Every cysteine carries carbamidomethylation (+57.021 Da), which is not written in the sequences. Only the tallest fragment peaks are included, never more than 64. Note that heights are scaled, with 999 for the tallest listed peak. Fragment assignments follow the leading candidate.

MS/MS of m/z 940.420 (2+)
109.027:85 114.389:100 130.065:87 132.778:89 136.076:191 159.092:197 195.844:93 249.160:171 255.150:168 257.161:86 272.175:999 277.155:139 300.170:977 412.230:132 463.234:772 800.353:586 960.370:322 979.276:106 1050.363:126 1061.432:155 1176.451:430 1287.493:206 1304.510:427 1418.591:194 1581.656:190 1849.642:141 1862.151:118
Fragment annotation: {"136.08": "immonium Y", "159.09": "immonium W", "249.16": "int LY-CO", "257.16": "y(2)-H2O", "272.18": "a(2)", "277.16": "int LY", "300.17": "b(2)", "412.23": "y(3)", "463.23": "b(3)", "800.35": "y(6)", "1061.43": "y(8)", "1176.45": "y(9)", "1287.49": "y(10)-NH3", "1304.51": "y(10)"}
Ranking:
  WLYIQDTCPMCHQK 0.99
Molecular formula: C82H122N22O23S3
Share of listed intensity explained: 75%
Source protein: E3 ubiquitin-protein ligase RNF139 (RNF139, Q8WU17)
Protein positions: 575-588
Order not shown by the fragments: W1-L2, T7-C8, P9-C11, H12-K14

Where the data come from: The origin of the sample is Homo sapiens. Sample details: strain: MCF7; material: cell line. Peptides were produced with trypsin as the protease. Fragmentation was done with HCD.